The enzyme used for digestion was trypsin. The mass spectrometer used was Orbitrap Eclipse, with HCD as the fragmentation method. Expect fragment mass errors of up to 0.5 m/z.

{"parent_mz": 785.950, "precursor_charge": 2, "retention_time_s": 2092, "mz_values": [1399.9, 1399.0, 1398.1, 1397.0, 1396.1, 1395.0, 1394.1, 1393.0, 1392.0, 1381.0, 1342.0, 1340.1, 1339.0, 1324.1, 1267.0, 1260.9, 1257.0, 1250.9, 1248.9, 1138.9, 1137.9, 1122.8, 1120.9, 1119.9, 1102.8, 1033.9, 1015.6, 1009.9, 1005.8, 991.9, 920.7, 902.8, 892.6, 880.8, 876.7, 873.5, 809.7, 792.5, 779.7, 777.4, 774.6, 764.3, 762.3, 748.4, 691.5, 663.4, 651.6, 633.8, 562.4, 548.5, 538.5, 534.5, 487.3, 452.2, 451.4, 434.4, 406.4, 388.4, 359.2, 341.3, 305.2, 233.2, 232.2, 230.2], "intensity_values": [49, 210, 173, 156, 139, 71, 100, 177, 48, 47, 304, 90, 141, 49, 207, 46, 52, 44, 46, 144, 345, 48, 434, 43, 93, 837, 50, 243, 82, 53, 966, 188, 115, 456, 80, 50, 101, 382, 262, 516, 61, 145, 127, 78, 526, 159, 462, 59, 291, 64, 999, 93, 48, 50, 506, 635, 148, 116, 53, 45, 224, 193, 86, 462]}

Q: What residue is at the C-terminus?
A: Residue: lysine (K).

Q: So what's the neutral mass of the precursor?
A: It comes to 1569.885 Da, via (m/z − 1.00728) × 2.

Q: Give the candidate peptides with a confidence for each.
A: (+304.21)-EQETQISK(+304.21)
Estimated probability: 99%

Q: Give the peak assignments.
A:
mz,ion
406.4,a(1)
434.4,b(1)
451.4,y(1)
534.5,a(2)
538.5,y(2)
562.4,b(2)
651.6,y(3)
663.4,a(3)
691.5,b(3)
774.6,b(4)-H2O
777.4,prec-H2O²⁺
779.7,y(4)
792.5,b(4)
880.8,y(5)
892.6,a(5)
902.8,b(5)-H2O
920.7,b(5)
991.9,y(6)-H2O
1005.8,a(6)
1009.9,y(6)
1015.6,b(6)-H2O
1033.9,b(6)
1102.8,b(7)-H2O
1119.9,y(7)-H2O
1120.9,b(7)
1137.9,y(7)
1138.9,y(7) isotope

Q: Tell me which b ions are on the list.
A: b1, b2, b3, b4, b5, b6 and b7.

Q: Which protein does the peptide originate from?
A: Gap junction gamma-3 protein (Gjc3, Q921C1), residues 123 to 130 (not unique: other genes encoding it, 1).

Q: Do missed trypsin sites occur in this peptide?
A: Missed cleavages: none.

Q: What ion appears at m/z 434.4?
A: Peak m/z 434.4 -> b(1): the first residue (E), charge 1+.